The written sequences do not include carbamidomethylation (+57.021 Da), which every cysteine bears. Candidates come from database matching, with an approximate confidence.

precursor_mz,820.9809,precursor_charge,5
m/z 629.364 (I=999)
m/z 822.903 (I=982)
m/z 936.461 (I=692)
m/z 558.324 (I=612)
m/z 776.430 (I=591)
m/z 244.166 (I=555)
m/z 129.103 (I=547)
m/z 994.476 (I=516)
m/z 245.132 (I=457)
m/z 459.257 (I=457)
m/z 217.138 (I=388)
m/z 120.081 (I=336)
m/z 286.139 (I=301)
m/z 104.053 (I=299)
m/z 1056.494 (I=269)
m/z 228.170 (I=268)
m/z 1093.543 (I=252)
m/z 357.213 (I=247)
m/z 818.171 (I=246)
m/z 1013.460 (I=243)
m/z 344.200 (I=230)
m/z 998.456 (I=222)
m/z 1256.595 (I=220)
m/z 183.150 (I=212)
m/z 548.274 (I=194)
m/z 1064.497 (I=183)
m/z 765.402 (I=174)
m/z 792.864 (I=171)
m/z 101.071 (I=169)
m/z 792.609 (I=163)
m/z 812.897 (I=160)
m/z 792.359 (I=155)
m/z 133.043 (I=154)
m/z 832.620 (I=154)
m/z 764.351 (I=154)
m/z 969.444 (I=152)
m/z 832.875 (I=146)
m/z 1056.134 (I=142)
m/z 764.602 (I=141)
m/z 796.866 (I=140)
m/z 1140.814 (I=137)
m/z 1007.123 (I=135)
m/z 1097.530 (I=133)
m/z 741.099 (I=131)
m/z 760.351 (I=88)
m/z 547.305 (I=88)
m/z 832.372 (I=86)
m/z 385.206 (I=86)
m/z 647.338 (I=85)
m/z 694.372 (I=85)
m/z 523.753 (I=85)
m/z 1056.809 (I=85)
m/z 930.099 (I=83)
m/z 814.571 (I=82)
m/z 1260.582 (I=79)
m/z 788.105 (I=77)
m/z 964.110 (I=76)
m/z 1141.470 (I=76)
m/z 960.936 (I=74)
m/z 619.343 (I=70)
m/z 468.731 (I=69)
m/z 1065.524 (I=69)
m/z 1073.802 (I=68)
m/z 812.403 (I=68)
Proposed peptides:
#1 MLVKPLPDSEEEGHDNQEAHQKYETMQCFAVSQPK, probability 90%
PTMs: only the fixed ones; Calculated monoisotopic mass: 4099.8714 Da; Mass error: -0.8 ppm; Bond coverage: 9 of 34; Protein match: Nuclear receptor coactivator 2 (NCOA2, Q15596); Position in protein: 202-236; Taxon: Homo sapiens; Order not fixed by the main ion series: M1-L2, K4-T25, M26-Q27, S32-Q33, P34-K35
Assignments:
  101.071 imm(Q)
  104.053 imm(M)
  120.081 imm(F)
  129.103 y1-H2O
  133.043 imm(C(cam))
  217.138 a2
  228.170 int. VK
  244.166 y2
  245.132 b2
  344.200 b3
  459.257 y4
  468.731 y8++
  523.753 y9-H2O++
  558.324 y5
  629.364 y6
  776.430 y7
  936.461 y8
  969.444 b25+++

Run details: Taxon: Homo sapiens. Experimental condition: extract: whole proteome; method: triplex SILAC (light/medium/heavy), basic reversed-phase fractionation, Q Exactive; silac mix: light DMSO, medium lenalidomide 1 uM, heavy lenalidomide 10 uM; fraction: 06. Enzyme: trypsin. Fragmentation | HCD.